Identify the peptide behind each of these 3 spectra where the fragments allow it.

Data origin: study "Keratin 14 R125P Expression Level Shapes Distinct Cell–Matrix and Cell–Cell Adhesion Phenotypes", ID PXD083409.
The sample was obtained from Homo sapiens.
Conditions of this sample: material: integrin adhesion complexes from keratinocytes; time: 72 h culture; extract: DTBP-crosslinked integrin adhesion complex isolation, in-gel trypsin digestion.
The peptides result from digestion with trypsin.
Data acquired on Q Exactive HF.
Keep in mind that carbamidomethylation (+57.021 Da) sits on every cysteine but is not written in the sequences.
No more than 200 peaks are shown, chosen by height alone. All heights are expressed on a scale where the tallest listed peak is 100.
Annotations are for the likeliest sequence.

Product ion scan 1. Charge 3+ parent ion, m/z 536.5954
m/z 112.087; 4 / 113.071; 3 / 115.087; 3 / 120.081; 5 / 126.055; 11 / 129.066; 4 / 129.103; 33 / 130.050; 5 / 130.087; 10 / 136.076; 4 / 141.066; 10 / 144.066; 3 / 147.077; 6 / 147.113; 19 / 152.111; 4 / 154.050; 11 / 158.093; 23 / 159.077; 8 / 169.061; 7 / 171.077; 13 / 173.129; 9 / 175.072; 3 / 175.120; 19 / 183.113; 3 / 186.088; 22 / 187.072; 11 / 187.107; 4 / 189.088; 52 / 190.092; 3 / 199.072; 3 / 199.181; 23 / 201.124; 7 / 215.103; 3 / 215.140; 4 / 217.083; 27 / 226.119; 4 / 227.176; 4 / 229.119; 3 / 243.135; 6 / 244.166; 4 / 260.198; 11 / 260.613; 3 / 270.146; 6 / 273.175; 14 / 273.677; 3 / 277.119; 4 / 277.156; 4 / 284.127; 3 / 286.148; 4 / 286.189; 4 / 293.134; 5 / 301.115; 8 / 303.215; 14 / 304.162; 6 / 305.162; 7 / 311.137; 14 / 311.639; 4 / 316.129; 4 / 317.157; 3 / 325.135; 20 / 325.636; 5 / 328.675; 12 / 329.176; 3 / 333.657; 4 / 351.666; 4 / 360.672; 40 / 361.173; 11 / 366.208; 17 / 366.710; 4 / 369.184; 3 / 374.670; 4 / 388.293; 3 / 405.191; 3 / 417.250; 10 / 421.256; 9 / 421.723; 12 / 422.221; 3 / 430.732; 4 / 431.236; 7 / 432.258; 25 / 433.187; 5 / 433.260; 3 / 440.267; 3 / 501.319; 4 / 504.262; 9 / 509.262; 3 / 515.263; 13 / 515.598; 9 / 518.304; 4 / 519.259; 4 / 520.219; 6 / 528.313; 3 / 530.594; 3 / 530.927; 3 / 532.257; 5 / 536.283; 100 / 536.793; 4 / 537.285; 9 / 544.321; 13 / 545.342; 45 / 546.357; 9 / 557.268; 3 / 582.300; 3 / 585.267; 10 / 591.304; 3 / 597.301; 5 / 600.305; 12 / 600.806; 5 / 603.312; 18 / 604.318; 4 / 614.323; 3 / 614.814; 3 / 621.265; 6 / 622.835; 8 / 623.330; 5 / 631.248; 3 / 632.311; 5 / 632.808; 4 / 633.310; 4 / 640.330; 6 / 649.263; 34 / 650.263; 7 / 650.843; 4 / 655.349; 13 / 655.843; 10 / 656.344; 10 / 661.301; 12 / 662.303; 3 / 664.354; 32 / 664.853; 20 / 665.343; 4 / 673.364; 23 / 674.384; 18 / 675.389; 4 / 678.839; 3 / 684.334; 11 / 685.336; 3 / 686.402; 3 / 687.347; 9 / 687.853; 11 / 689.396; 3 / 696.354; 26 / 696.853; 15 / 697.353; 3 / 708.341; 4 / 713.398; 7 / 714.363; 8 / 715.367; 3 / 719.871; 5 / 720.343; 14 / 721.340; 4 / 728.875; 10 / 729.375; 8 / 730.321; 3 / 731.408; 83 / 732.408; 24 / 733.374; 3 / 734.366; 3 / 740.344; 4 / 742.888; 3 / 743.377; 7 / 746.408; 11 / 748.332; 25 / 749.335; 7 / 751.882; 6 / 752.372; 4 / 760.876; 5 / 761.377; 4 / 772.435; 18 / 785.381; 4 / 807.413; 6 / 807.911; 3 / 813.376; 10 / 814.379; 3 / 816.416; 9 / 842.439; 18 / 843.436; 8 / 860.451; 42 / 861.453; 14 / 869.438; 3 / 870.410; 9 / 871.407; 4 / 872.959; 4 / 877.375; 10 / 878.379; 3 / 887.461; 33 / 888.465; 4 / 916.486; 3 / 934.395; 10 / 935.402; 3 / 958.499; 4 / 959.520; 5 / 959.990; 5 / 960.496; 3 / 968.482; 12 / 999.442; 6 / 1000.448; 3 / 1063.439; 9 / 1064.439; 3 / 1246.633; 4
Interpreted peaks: {"147.11": "y1+", "303.22": "y2+", "152.11": "y2++", "432.26": "y3+", "545.34": "y4+", "273.18": "y4++", "674.38": "y5+", "731.41": "y6+", "366.21": "y6++", "860.45": "y7+", "430.73": "y7++", "959.52": "y8+", "622.84": "y10++", "696.35": "y11++", "760.88": "y12++", "217.08": "b2+", "520.22": "b4+", "260.61": "b4++", "649.26": "b5+", "325.14": "b5++", "748.33": "b6+", "374.67": "b6++", "877.38": "b7+", "934.40": "b8+", "1063.44": "b9+", "129.10": "y1-H2O+", "130.09": "y1-NH3+", "286.19": "y2-NH3+", "528.31": "y4-NH3+", "713.40": "y6-H2O+", "842.44": "y7-H2O+", "421.72": "y7-H2O++", "614.32": "y10-NH3++", "664.35": "y11-CH4SO++", "687.35": "y11-H2O++", "728.88": "y12-CH4SO++", "199.07": "b2-H2O+", "585.27": "b5-CH4SO+", "631.25": "b5-H2O+", "316.13": "b5-H2O++", "684.33": "b6-CH4SO+", "730.32": "b6-H2O+", "813.38": "b7-CH4SO+", "999.44": "b9-CH4SO+", "189.09": "a2+", "621.27": "a5+", "515.26": "precursor-CH4SO+++", "530.59": "precursor-H2O+++", "159.08": "int. EG-CO", "169.06": "int. EG-H2O", "187.07": "int. EG", "201.12": "int. EV-CO", "215.14": "int. EL-CO", "229.12": "int. EV", "243.14": "int. EL", "433.19": "int. EM[Oxidation]R", "532.26": "int. M[Oxidation]REV", "112.09": "Imm-R-NH3", "190.09": "a2+ isotope", "273.68": "y4++ isotope", "325.64": "b5++ isotope", "366.71": "y6++ isotope", "422.22": "y7-H2O++ isotope", "433.26": "y3+ isotope", "515.60": "precursor-CH4SO+++ isotope", "530.93": "precursor-H2O+++ isotope", "650.26": "b5+ isotope", "664.85": "y11-CH4SO++ isotope", "675.39": "y5+ isotope", "685.34": "b6-CH4SO+ isotope", "687.85": "y11-H2O++ isotope", "696.85": "y11++ isotope", "697.35": "y11++ 2nd isotope", "729.38": "y12-CH4SO++ isotope", "732.41": "y6+ isotope", "749.34": "b6+ isotope", "761.38": "y12++ isotope", "814.38": "b7-CH4SO+ isotope", "843.44": "y7-H2O+ isotope", "861.45": "y7+ isotope", "878.38": "b7+ isotope", "935.40": "b8+ isotope", "1000.45": "b9-CH4SO+ isotope", "1064.44": "b9+ isotope"}
First choice: SEM[Oxidation]REVEGELERK
Posterior probability: 99%
Share of listed intensity explained: 52%
Bond coverage: 12 of 12

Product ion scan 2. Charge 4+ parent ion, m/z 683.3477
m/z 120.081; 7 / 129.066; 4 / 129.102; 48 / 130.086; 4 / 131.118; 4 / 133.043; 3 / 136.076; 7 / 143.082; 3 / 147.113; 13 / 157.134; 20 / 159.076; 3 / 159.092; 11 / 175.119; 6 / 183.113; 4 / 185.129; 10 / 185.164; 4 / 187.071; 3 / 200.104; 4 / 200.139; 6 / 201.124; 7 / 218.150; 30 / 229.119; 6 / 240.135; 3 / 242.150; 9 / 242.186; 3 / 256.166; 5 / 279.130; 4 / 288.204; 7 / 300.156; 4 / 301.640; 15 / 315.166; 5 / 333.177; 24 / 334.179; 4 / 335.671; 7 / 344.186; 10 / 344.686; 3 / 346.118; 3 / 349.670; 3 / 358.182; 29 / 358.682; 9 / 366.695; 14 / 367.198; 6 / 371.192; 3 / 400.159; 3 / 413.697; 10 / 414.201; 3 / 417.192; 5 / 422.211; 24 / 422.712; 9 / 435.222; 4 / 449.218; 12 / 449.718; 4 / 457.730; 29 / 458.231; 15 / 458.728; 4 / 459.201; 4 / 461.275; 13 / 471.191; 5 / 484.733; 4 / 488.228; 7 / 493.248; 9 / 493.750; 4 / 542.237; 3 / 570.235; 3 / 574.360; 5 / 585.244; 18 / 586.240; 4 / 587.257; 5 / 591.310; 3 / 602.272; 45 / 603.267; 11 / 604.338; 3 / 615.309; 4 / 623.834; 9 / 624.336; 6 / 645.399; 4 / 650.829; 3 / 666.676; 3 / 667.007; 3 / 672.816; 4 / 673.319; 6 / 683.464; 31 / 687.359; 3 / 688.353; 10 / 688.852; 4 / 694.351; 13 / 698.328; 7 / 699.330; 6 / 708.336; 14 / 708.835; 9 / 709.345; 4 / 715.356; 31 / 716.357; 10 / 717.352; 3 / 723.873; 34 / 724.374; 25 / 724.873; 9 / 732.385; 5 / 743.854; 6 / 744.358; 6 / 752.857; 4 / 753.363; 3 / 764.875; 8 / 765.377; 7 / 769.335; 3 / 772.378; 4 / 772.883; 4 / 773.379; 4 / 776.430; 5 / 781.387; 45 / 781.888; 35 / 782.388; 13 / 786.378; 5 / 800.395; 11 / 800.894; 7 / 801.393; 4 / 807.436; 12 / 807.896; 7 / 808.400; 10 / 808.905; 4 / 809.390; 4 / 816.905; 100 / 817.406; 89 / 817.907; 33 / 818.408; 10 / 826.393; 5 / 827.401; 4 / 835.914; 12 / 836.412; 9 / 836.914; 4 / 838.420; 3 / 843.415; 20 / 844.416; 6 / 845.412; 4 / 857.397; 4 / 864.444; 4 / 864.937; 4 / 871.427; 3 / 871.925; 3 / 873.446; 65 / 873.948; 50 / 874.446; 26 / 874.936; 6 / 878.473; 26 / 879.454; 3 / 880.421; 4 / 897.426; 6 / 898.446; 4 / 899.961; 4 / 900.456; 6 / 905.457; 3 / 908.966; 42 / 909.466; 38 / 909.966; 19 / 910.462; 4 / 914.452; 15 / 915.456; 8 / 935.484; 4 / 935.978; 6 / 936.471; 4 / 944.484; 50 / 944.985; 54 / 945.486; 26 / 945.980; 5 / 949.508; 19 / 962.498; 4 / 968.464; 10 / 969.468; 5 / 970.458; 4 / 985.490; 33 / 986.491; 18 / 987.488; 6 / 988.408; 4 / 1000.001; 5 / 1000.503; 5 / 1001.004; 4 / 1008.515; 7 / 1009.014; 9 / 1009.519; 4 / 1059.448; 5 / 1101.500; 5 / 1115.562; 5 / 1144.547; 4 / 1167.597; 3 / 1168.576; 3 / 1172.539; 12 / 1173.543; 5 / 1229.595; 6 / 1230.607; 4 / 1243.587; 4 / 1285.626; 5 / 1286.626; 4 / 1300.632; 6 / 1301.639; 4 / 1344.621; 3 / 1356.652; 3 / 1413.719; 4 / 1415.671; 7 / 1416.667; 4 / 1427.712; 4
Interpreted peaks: {"175.12": "y1+", "914.45": "y7+", "457.73": "y7++", "985.49": "y8+", "493.25": "y8++", "229.12": "b2+", "240.14": "b4++", "800.40": "b7+", "816.91": "b15++", "873.45": "b16++", "908.97": "b17++", "897.43": "y7-NH3+", "449.22": "y7-NH3++", "968.46": "y8-NH3+", "484.73": "y8-NH3++", "715.36": "y12-H2O++", "808.40": "y14-NH3++", "843.42": "y15-H2O++", "807.90": "b15-H2O++", "864.44": "b16-H2O++", "899.96": "b17-H2O++", "900.46": "b17-NH3++", "1144.55": "b21-H2O++", "201.12": "a2+", "315.17": "int. SQV", "459.20": "int. HFSS", "120.08": "Imm-F", "133.04": "Imm-C(cam)", "449.72": "y7-NH3++ isotope", "458.23": "y7++ isotope", "493.75": "y8++ isotope", "801.39": "b7+ isotope", "808.91": "y14-NH3++ isotope", "817.41": "b15++ isotope", "817.91": "b15++ 2nd isotope", "818.41": "b15++ 3rd isotope", "873.95": "b16++ isotope", "874.45": "b16++ 2nd isotope", "909.47": "b17++ isotope", "909.97": "b17++ 2nd isotope", "910.46": "b17++ 3rd isotope", "915.46": "y7+ isotope", "969.47": "y8-NH3+ isotope", "986.49": "y8+ isotope", "987.49": "y8+ 2nd isotope"}
First choice: DLLHFSSQVAQGMAFLASKNCIHR
Posterior probability: 80%

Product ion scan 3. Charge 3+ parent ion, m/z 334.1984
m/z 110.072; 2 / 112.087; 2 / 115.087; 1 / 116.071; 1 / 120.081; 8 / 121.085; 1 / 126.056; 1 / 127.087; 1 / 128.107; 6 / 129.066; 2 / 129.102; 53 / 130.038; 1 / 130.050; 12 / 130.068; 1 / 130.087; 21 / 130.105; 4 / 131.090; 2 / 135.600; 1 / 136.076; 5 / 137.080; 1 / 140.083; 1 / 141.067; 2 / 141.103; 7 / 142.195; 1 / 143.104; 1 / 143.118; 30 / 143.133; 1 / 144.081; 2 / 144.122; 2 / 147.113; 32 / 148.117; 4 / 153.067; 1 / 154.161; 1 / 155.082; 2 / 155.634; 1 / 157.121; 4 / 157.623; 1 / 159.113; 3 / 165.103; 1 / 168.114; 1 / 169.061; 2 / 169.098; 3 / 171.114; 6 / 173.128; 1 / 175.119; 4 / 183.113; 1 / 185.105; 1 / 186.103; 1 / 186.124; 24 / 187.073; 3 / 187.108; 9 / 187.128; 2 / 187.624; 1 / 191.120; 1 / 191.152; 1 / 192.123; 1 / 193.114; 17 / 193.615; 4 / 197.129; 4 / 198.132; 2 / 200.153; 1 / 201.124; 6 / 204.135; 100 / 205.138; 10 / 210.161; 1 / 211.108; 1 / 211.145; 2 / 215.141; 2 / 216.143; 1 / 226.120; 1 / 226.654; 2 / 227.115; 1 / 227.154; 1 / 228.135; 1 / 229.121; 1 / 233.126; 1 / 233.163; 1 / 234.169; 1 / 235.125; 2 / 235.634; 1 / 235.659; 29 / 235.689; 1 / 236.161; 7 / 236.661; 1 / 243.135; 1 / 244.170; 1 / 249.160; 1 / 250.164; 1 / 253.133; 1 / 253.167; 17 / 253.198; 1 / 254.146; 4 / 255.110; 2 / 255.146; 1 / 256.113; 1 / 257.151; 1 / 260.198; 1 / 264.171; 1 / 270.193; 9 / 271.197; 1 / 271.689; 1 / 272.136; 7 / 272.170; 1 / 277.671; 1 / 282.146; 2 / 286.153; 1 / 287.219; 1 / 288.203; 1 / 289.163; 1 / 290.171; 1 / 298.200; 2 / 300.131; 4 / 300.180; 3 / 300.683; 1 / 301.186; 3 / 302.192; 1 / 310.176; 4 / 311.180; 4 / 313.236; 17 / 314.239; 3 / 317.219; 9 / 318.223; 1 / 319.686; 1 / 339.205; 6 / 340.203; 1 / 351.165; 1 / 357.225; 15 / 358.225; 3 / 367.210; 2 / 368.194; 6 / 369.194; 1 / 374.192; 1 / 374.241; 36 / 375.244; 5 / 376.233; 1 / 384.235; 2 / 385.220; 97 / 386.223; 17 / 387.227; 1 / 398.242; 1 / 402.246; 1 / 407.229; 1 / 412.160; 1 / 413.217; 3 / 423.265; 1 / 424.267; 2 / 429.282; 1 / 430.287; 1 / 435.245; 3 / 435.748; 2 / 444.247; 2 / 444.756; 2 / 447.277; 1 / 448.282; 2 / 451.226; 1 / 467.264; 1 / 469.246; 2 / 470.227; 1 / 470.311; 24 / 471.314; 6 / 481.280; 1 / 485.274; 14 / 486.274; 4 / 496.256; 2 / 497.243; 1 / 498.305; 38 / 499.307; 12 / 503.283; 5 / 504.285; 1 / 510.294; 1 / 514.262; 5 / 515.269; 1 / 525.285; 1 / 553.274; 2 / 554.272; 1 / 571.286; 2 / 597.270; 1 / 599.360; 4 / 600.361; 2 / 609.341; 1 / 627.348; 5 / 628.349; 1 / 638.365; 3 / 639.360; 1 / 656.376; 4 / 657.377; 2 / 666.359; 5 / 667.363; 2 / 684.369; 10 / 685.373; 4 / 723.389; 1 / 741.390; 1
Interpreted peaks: {"147.11": "y1+", "204.14": "y2+", "317.22": "y3+", "159.11": "y3++", "374.24": "y4+", "187.62": "y4++", "503.28": "y5+", "444.25": "y8++", "270.19": "b2+", "135.60": "b2++", "385.22": "b3+", "193.11": "b3++", "498.31": "b4+", "627.35": "b5+", "684.37": "b6+", "129.10": "y1-H2O+", "130.09": "y1-NH3+", "186.12": "y2-H2O+", "187.11": "y2-NH3+", "485.27": "y5-H2O+", "435.25": "y8-H2O++", "253.17": "b2-NH3+", "127.09": "b2-NH3++", "367.21": "b3-H2O+", "368.19": "b3-NH3+", "481.28": "b4-NH3+", "609.34": "b5-H2O+", "666.36": "b6-H2O+", "357.23": "a3+", "470.31": "a4+", "656.38": "a6+", "143.12": "int. GI-CO", "169.06": "int. EG-H2O", "171.11": "int. GI", "187.07": "int. EG", "201.12": "int. DL-CO", "215.14": "int. LE-CO", "228.14": "int. GIG", "229.12": "int. DL", "243.14": "int. LE", "272.14": "int. RD", "514.26": "int. RDLE", "112.09": "Imm-R-NH3", "131.09": "y1-NH3+ isotope", "144.12": "int. GI-CO isotope", "148.12": "y1+ isotope", "187.13": "y2-H2O+ isotope", "193.62": "b3++ isotope", "205.14": "y2+ isotope", "216.14": "int. LE-CO isotope", "271.20": "b2+ isotope", "318.22": "y3+ isotope", "358.23": "a3+ isotope", "369.19": "b3-NH3+ isotope", "375.24": "y4+ isotope", "386.22": "b3+ isotope", "387.23": "b3+ 2nd isotope", "435.75": "y8-H2O++ isotope", "471.31": "a4+ isotope", "486.27": "y5-H2O+ isotope", "499.31": "b4+ isotope", "504.29": "y5+ isotope", "515.27": "int. RDLE isotope", "628.35": "b5+ isotope", "657.38": "a6+ isotope", "667.36": "b6-H2O+ isotope", "685.37": "b6+ isotope"}
First choice: LRDLEGIGK
Posterior probability: 99%
Share of listed intensity explained: 74%
Bond coverage: 8 of 8